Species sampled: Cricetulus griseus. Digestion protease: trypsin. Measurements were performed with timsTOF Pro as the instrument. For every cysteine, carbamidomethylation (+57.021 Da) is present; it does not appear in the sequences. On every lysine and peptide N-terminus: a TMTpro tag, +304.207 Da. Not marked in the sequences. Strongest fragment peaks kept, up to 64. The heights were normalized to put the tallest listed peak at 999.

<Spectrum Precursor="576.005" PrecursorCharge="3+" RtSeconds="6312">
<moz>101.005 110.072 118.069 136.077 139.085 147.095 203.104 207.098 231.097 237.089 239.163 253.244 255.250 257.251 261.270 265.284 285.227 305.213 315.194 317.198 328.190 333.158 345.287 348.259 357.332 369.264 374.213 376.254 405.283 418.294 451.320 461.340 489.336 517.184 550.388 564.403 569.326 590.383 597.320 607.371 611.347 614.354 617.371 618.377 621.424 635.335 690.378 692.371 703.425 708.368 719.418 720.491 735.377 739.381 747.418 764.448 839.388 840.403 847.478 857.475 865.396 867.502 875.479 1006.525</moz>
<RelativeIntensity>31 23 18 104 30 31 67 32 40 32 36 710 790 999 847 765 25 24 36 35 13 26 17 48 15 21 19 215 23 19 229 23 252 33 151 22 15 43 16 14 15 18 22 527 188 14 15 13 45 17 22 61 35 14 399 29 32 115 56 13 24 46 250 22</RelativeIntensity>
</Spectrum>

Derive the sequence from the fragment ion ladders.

Precursor record: m/z 576.005 | charge 3+ | neutral mass 1724.993 Da.

y series, C-terminal residue first, counted from water plus a proton (19.018):
y1 451.320: +432.302 = K(+304.21)
y2 550.388: +99.068 = V
y3 621.424: +71.036 = A
y4 720.491: +99.067 = V
Difference between MH+ and the last y ion: 1005.51 = a gap, left open

With a proton (1.007) as the starting point, the b ladder from the N-terminus reads:
b1 376.254: +375.247 = A with the terminal +304.21
b2 489.336: +113.082 = L/I
b3 618.377: +129.041 = E
b4 747.418: +129.041 = E
b5 875.479: +128.061 = Q
b6 1006.525: +131.046 = M

The peptide matched here is AIEEQMVAVK; its mass is calculated as 1724.999 Da. The steps do not tell L from I, so the letters chosen there are not shown by the ladders.

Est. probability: 0.99
Matched peaks: {"whole tag": 305.213, "a1": 348.259, "b1": 376.254, "y1": 451.320, "a2": 461.340, "b2": 489.336, "y2": 550.388, "a3": 590.383, "b3": 618.377, "y3": 621.424, "y4": 720.491, "b4": 747.418, "a5": 847.478, "b5-18": 857.475, "b5": 875.479, "b6": 1006.525}